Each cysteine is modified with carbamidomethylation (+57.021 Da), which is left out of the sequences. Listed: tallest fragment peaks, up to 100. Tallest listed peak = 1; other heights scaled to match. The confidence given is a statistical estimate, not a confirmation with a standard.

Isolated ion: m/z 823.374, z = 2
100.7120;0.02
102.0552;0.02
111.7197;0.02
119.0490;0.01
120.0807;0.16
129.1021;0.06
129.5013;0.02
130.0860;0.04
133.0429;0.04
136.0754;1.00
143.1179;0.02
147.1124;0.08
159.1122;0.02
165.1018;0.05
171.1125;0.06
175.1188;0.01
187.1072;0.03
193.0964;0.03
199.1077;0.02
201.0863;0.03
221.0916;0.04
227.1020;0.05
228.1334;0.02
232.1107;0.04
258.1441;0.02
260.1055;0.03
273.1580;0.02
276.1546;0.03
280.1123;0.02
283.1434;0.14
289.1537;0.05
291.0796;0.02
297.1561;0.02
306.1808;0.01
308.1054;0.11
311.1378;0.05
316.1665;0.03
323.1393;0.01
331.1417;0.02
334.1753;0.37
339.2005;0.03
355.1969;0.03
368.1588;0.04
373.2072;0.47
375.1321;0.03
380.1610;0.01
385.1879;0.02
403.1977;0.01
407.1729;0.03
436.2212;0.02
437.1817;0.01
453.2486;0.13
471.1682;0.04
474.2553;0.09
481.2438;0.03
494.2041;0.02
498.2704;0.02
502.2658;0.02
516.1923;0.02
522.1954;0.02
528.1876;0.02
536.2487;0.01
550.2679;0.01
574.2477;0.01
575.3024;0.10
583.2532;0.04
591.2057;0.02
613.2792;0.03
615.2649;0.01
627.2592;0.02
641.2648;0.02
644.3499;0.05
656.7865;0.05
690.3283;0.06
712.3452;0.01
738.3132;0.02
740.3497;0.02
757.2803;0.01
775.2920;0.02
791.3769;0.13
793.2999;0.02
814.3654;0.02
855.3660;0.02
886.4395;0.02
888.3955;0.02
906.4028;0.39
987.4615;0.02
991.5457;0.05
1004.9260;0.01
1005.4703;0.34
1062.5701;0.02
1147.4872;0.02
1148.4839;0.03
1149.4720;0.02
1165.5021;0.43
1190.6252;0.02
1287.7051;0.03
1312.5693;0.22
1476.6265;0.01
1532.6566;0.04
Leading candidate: LGYFCVDTDTTPEK
Confidence: confident, 99%
Could also be: none found
PTMs: only the fixed ones | Formula: C72H108N16O26S | Matched intensity: 84% | Bonds covered: 13 of 13 | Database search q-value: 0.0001 | Neutral mass: 1644.733 Da
Fragment annotation: E immonium at 102.0552, F immonium at 120.0807, y1-H2O at 129.1021, y1-NH3 at 130.0860, C(cam) immonium at 133.0429, Y immonium at 136.0754, a2 at 143.1179, y1 at 147.1124, b2 at 171.1125, internal GY-CO at 193.0964, internal TP at 199.1077, internal GY at 221.0916, internal PE at 227.1020, internal CV-CO at 232.1107, y2-H2O at 258.1441, internal CV at 260.1055, y2 at 276.1546, internal FC-CO at 280.1123, internal YF-CO at 283.1434, a3 at 306.1808, internal FC at 308.1054, internal YF at 311.1378, b3-H2O at 316.1665, b3 at 334.1753, y3-H2O at 355.1969, internal GYF at 368.1588, y3 at 373.2072, internal CVD at 375.1321, internal FCV at 407.1729, a4 at 453.2486, internal YFC at 471.1682, y4 at 474.2553, b4 at 481.2438, internal GYFC at 528.1876, y10-H2O(2+) at 574.2477, y5 at 575.3024, y10(2+) at 583.2532, y11(2+) at 656.7865, y6 at 690.3283, y12(2+) at 738.3132, y7 at 791.3769, parent-H2O(2+) at 814.3654, b7 at 855.3660, y8-H2O at 888.3955, y8 at 906.4028, y9-H2O at 987.4615, y9 at 1005.4703, y10-H2O at 1147.4872, y10-NH3 at 1148.4839, y10 at 1165.5021, y11 at 1312.5693, y13 at 1532.6566

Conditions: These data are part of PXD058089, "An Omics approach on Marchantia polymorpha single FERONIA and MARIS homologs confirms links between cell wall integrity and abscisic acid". Sample from Marchantia polymorpha. The proteins were cleaved with trypsin. Instrument: Q Exactive Plus, HCD.